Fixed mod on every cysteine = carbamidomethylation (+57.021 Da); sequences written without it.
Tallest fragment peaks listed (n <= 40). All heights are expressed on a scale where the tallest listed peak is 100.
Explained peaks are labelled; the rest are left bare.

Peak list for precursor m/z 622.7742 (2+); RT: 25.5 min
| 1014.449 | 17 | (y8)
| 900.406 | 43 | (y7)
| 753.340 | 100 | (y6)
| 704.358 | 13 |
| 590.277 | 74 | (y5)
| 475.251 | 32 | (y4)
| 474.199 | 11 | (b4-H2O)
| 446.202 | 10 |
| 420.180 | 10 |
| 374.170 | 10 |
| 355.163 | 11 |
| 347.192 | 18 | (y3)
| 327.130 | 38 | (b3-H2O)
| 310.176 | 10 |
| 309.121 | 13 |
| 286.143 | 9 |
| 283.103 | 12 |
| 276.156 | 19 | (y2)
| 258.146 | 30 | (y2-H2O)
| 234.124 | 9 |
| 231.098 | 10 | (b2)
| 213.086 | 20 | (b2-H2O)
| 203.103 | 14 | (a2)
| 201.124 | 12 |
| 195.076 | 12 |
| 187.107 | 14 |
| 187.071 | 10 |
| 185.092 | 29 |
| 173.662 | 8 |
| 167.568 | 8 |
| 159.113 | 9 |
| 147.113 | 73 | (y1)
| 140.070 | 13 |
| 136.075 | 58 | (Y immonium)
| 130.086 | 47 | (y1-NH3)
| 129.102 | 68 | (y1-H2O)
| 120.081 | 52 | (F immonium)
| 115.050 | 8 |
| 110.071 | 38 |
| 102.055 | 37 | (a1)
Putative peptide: ETNFYDQAEK 99%
Formula: C54H77N13O21
Calculated mass: 1243.5357 Da
Cleavages seen: 8 of 9
Protein match: Tetratricopeptide repeat protein 38 (TTC38, Q5R3I4)
Location: 192-201
Precursor neutral mass: 1243.534 Da

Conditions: Sample from Homo sapiens. Recorded for this sample: method: Q Exactive, LC-MS/MS. Precursors were fragmented using HCD.